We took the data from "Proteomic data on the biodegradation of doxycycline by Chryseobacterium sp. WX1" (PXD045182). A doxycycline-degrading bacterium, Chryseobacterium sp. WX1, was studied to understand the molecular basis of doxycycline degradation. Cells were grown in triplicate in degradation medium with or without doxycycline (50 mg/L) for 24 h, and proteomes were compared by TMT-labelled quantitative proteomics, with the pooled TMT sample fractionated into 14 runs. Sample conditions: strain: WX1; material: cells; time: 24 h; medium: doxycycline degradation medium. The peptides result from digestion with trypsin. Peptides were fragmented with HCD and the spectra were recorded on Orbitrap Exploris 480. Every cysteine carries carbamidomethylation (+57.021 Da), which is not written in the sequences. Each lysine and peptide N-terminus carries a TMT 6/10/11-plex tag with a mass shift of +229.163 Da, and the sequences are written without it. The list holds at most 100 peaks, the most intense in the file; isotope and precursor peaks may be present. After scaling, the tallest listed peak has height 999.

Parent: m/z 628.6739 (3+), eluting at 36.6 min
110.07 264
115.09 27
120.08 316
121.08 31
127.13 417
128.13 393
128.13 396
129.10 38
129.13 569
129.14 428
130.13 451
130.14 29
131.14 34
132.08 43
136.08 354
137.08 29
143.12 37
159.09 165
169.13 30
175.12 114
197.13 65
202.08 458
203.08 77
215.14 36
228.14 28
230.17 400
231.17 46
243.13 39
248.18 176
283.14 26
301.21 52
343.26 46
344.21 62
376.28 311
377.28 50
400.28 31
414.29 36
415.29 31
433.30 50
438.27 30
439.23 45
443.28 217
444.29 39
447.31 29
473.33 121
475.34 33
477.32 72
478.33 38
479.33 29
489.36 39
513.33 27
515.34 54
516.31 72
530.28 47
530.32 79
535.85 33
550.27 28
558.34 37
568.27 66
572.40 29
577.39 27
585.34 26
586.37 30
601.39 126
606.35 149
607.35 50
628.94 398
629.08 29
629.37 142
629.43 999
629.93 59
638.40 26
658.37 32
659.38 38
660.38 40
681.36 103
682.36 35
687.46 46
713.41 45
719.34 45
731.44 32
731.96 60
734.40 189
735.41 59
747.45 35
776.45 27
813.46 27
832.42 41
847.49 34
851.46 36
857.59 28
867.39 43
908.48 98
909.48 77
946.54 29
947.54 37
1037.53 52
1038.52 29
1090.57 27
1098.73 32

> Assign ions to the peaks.
127.13 [reporter] | 128.13 [reporter] | 128.13 [reporter] | 129.13 [reporter] | 129.14 [reporter] | 130.13 [reporter] | 130.14 [reporter] | 131.14 [reporter] | 136.08 [immonium Y] | 137.08 [immonium Y isotope] | 175.12 [y1] | 228.14 [int GGI] | 230.17 [cleaved tag] | 231.17 [cleaved tag isotope] | 344.21 [b1] | 439.23 [y3] | 443.28 [b2] | 444.29 [b2 isotope] | 568.27 [y4] | 606.35 [b3] | 607.35 [b3 isotope] | 681.36 [y5] | 682.36 [y5 isotope] | 734.40 [b4] | 735.41 [b4 isotope] | 847.49 [b5] | 851.46 [y7] | 908.48 [y8] | 909.48 [y8 isotope] | 1037.53 [y9] | 1038.52 [y9 isotope] | 1090.57 [b8]

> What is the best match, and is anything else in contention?
NVYQLEGGIIEYTR
ID confidence: confident

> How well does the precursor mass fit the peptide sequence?
theoretical_mz=628.6737; error=+0.4 ppm.

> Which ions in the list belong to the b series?
b1, b2, b3, b4, b5 and b8.

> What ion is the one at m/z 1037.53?
The ion at m/z 1037.53 is y9, corresponding to the last 9 residues (EGGIIEYTR), charge 1+.

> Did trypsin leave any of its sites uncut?
None.